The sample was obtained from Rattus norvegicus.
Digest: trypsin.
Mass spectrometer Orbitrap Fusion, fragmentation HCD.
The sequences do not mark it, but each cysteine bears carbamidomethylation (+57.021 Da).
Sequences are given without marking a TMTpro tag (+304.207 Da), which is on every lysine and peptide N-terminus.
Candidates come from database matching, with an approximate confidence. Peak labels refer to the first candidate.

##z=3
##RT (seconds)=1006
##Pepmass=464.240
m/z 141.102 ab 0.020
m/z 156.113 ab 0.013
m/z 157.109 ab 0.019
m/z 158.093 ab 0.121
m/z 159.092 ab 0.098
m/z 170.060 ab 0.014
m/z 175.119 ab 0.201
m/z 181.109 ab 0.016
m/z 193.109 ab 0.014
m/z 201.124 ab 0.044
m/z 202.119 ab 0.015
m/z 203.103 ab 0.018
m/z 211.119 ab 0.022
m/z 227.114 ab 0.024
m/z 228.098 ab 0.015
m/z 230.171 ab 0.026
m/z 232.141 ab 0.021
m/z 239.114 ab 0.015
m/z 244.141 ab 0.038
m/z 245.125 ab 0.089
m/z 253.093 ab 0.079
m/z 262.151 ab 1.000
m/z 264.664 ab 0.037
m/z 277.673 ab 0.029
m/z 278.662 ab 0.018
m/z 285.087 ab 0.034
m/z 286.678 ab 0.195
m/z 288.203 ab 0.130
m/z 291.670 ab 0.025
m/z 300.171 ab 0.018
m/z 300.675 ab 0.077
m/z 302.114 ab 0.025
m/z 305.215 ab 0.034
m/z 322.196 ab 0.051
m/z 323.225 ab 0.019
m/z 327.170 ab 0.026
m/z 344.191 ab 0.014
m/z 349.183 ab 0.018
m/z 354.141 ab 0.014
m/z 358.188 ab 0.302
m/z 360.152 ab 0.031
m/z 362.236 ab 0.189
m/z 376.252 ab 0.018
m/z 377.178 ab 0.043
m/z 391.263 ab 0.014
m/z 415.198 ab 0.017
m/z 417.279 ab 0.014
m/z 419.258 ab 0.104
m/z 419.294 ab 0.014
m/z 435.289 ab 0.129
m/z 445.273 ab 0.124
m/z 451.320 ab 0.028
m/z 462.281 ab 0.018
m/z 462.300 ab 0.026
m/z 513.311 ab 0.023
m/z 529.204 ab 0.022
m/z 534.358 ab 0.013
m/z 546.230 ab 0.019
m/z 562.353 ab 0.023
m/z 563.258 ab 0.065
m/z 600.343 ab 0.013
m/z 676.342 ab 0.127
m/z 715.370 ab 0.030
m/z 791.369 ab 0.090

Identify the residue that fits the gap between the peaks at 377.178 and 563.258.
The peaks are 186.080 apart, matching tryptophan (W) with residue mass 186.079.

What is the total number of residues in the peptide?
9 residues.

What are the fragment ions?
y1-H2O = 157.109, y1-NH3 = 158.093, imm(W) = 159.092, y1 = 175.119, int(TH-CO) = 211.119, int(TH) = 239.114, y2-H2O = 244.141, y2-NH3 = 245.125, int(HD) = 253.093, y2 = 262.151, b3-H2O(2+) = 291.670, int(LW) = 300.171, b3(2+) = 300.675, int(WD) = 302.114, whole tag = 305.215, b4-H2O(2+) = 349.183, int(THD) = 354.141, b4(2+) = 358.188, y3-NH3 = 360.152, b1 = 362.236, y3 = 377.178, int(DLW) = 415.198, a2 = 435.289, b2-H2O = 445.273, y4-NH3 = 546.230, y4 = 563.258, b3 = 600.343, y5 = 676.342, b4 = 715.370, y6 = 791.369

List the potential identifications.
GTHDLWDSR, probability 99%

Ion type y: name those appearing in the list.
y1, y2, y3, y4, y5 and y6.

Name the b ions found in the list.
b1, b3 and b4.

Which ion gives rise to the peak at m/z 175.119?
The annotation at m/z 175.119 is y1, which stands for the last residue (R), charge 1+.

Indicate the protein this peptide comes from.
1,4-alpha-glucan branching enzyme (Gbe1, A0A0G2JTB2), residues 317 to 325.